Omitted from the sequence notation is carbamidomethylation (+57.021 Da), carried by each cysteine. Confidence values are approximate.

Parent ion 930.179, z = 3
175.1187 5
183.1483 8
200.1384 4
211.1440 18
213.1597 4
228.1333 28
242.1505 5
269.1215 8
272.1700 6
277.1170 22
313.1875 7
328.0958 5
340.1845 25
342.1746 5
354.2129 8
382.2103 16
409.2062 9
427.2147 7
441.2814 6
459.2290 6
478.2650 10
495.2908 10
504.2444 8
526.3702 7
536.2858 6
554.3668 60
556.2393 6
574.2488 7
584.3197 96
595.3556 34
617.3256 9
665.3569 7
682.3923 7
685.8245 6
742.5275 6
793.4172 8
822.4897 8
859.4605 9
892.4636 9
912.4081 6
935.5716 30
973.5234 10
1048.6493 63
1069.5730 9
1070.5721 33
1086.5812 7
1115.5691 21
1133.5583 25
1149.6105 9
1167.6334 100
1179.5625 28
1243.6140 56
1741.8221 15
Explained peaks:
y_5: 617.3256
y_9: 973.5234
y_10 +P: 1070.5721
y_11 +P: 1167.6334
y_11^2: 584.3197
y_20^2: 1069.5730
b_2 +KA: 200.1384
b_4 +QL: 441.2814
b_5 +I: 554.3668
b_8 +PGN: 822.4897
b_9 +I: 935.5716
b_10 +L: 1048.6493
y_9-H2O^2: 478.2650
y_11-H2O: 1149.6105
a_5: 526.3702
internal IP-CO: 183.1483
internal IP: 211.1440
internal NI: 228.1333
internal QL: 242.1505
internal PGN: 269.1215
internal AQL: 313.1875
internal PLE: 340.1845
internal VNQ: 342.1746
internal IPGN: 382.2103
internal PLES: 427.2147
internal PGNIL: 495.2908
internal PLESM[+15.9949]: 574.2488
Possible peptides:
  KAQLIPGNILPLESM[+15.9949]PPGTVVNQVEK (0.90)
Modified residues: oxidation on M15; Elemental formula: C124H210N32O38S; Bond coverage: 11 of 25; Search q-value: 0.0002; Neutral mass: 2787.515 Da

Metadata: Recorded for this sample: organism: marine phytoplankton community (marine metagenome); material: seawater particulate biomass on GFF filter; setting: coastal Antarctic surface ocean, shipboard incubation. Digested with trypsin. The instrument was Orbitrap Fusion.